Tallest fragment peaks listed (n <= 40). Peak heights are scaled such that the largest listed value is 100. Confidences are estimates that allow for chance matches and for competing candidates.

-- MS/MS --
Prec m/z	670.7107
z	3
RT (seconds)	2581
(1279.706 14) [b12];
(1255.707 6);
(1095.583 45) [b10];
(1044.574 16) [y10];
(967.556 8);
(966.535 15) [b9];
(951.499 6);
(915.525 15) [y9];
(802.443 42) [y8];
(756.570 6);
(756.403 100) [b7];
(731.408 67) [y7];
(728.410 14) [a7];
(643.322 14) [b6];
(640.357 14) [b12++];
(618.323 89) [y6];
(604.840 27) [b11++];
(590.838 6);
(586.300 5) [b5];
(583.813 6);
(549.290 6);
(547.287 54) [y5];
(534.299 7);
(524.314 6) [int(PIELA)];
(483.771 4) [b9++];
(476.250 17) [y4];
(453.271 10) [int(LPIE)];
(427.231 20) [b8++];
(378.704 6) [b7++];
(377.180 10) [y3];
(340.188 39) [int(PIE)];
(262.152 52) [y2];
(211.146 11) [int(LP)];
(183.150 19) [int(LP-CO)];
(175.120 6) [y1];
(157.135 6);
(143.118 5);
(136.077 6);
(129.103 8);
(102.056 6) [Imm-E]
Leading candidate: TRDNVGLPIELALAAVDSR
Confidence in the match: 99%
PTMs: none
Chemical formula: C86H148N26O29
Calculated mass: 2009.0906 Da
Error: +9.8 ppm
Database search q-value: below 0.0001
Organism: Acididesulfobacillus acetoxydans

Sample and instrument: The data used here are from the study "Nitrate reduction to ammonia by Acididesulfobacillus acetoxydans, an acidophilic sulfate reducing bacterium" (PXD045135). Sample from Acididesulfobacillus acetoxydans. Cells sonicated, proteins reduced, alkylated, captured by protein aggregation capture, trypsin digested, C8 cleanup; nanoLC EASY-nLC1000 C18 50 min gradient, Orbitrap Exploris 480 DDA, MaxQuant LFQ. Recorded for this sample: strain: DSM 29876; material: cells; medium: anoxic basal medium with glycerol and yeast extract; time: mid-exponential phase; treatment: nitrate as electron acceptor (20 mM nitrate). The peptides come from proteins digested with trypsin. Instrument used: Orbitrap Exploris 480. Fragmentation used: HCD.